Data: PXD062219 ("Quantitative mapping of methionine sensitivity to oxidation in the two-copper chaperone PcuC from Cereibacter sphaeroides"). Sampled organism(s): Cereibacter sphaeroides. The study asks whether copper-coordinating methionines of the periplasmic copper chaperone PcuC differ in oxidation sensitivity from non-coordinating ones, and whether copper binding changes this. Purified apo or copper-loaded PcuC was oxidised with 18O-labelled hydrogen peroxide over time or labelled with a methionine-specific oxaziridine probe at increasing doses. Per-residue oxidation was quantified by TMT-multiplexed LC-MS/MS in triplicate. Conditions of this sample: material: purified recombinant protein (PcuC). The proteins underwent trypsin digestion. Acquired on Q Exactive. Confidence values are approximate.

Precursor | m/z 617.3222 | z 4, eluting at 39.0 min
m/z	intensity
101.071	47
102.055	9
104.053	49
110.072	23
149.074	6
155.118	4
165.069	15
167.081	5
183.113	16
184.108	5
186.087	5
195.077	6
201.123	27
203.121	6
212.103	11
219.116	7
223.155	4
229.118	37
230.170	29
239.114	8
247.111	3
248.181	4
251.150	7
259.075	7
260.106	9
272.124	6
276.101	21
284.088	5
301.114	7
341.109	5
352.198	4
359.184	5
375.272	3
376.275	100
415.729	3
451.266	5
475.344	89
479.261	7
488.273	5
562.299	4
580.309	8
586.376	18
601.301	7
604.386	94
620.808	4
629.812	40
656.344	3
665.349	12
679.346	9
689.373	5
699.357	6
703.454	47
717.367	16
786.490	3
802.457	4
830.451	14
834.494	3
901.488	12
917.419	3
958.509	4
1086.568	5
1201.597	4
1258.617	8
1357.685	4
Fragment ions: {"y(1)": 376.275, "y(2)": 475.344, "y(3)": 604.386, "y(4)": 703.454, "y(5)": 834.494, "b(2)": 229.118, "b(4)": 479.261, "b(5)": 580.309, "b(6)": 717.367, "b(6) 2+": 359.184, "b(7)": 830.451, "b(7) 2+": 415.729, "b(8)": 901.488, "b(9)": 958.509, "b(10)": 1086.568, "b(11)": 1201.597, "b(11) 2+": 601.301, "b(12)": 1258.617, "b(12) 2+": 629.812, "b(13)": 1357.685, "b(13) 2+": 679.346, "y(3)-H2O": 586.376, "b(5)-H2O": 562.299, "b(6)-H2O": 699.357, "b(12)-H2O 2+": 620.808, "a(2)": 201.123, "a(4)": 451.266, "a(6)": 689.373, "a(7)": 802.457, "internal GQ": 186.087, "internal VM(ox)-CO": 219.116, "internal LH-CO": 223.155, "internal HT": 239.114, "internal VM(ox)": 247.111, "internal LH": 251.150, "internal QM": 260.106, "internal DGV": 272.124, "internal M(ox)Q": 276.101, "internal GQD": 301.114, "internal LHT": 352.198, "imm. Q": 101.071, "imm. E": 102.055, "imm. M": 104.053, "imm. H": 110.072, "tag ion": 230.170}
Proposed peptide: VELHTHLAGQDGVM(ox)QMVEVK(tmt)
How sure: 95%
Competing matches: none in contention
Mass error: -0.5 ppm | Intensity explained: 87% | Bond coverage: 16 of 19 | Species: Cereibacter sphaeroides | Precursor neutral mass: 2465.260 Da | Order taken from the database: V1-E2, L3-H4, M14-Q15